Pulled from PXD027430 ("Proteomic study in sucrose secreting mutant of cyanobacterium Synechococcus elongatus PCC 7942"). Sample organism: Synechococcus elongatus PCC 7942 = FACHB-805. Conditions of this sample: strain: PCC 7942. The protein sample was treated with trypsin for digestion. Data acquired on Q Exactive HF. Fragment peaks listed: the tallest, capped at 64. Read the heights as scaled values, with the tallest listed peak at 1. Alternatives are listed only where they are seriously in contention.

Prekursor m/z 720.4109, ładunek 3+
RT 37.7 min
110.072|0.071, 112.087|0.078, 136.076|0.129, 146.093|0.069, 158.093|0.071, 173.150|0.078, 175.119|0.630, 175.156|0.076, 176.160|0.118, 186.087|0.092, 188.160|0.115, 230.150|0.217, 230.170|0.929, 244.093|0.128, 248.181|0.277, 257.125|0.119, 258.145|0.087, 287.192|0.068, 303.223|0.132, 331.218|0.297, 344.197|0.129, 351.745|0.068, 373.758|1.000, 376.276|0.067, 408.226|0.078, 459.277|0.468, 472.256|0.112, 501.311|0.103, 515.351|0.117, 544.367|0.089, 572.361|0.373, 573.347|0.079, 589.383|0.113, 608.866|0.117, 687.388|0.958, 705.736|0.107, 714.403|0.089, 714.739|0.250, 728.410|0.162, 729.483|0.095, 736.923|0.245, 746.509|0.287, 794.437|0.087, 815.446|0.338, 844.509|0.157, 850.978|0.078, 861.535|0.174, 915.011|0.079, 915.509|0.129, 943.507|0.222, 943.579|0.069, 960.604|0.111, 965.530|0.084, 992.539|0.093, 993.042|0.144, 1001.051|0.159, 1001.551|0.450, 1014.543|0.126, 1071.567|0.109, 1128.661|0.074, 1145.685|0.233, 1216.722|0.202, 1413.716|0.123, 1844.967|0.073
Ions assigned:
- 175.12: y1 +R
- 746.51: y4 +TLK[TMT6plex]
- 373.76: y4(2+)
- 861.54: y5 +D
- 960.60: y6 +V
- 1145.69: y8 +GQ
- 573.35: y8(2+)
- 1216.72: y9 +A
- 608.87: y9(2+)
- 736.92: y11(2+) +QQ
- 794.44: y12(2+) +D
- 850.98: y13(2+) +L
- 915.01: y14(2+) +Q
- 331.22: b1 +[TMT6plex]-T
- 459.28: b2 +Q
- 572.36: b3 +L
- 687.39: b4 +D
- 815.45: b5 +Q
- 943.51: b6 +Q
- 1014.54: b7 +A
- 1071.57: b8 +G
- 1413.72: b11 +QVD
- 158.09: y1-17
- 515.35: y2-17
- 729.48: y4-17
- 844.51: y5-17
- 943.58: y6-17
- 1128.66: y8-17
- 728.41: y11-17(2+)
- 303.22: a1
- 544.37: a3
- 915.51: a6
- 714.40: prec-18(3+)
- 714.74: prec-17(3+)
- 186.09: internal GQ
- 244.09: internal DQ
- 257.13: internal QQ
- 112.09: imm. R-17
- 230.17: cleaved tag
Proposed peptides:
#1 [TMT6plex]-TQLDQQAGQVDTLK[TMT6plex]R [secure]
Calculated mass: 2158.2112 Da; Error: -0.1 ppm; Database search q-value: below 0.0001; Protein match: Membrane-associated 30 kD protein-like (Synpcc7942_0794, Q31Q43); Precursor neutral mass: 2158.211 Da; Order taken from the database: T12-K14